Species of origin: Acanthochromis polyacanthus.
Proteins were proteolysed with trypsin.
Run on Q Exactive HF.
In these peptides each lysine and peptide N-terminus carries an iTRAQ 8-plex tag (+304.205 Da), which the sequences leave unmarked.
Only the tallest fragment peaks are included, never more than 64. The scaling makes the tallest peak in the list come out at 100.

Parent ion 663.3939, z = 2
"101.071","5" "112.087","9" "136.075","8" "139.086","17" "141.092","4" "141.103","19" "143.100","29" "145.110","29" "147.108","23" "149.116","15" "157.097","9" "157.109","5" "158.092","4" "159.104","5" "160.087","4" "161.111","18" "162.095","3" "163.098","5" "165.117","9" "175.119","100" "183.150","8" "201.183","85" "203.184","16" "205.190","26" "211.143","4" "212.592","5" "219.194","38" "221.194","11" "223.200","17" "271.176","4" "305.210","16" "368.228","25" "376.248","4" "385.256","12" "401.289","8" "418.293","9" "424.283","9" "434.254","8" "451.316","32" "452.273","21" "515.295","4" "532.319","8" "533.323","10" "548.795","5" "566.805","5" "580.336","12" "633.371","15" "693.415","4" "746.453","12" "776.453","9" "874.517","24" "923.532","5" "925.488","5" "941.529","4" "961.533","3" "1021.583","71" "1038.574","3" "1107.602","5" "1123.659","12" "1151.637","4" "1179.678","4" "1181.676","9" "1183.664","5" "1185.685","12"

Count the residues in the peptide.
The peptide has 8 residues.

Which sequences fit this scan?
  FQLTFPLR [99%]

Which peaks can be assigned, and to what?
101.071 [immonium Q], 112.087 [immonium R-NH3], 157.109 [y1-H2O], 158.092 [y1-NH3], 175.119 [y1], 271.176 [y2-NH3], 305.210 [tag ion], 368.228 [y3-NH3], 385.256 [y3], 424.283 [a1], 452.273 [b1], 515.295 [y4-NH3], 532.319 [y4], 580.336 [b2], 633.371 [y5], 693.415 [b3], 746.453 [y6], 776.453 [b4-H2O], 874.517 [y7], 923.532 [b5-H2O], 941.529 [b5], 1021.583 [b6-NH3], 1038.574 [b6]

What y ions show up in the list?
y1, y3, y4, y5, y6 and y7.

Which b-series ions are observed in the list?
b1, b2, b3, b5 and b6.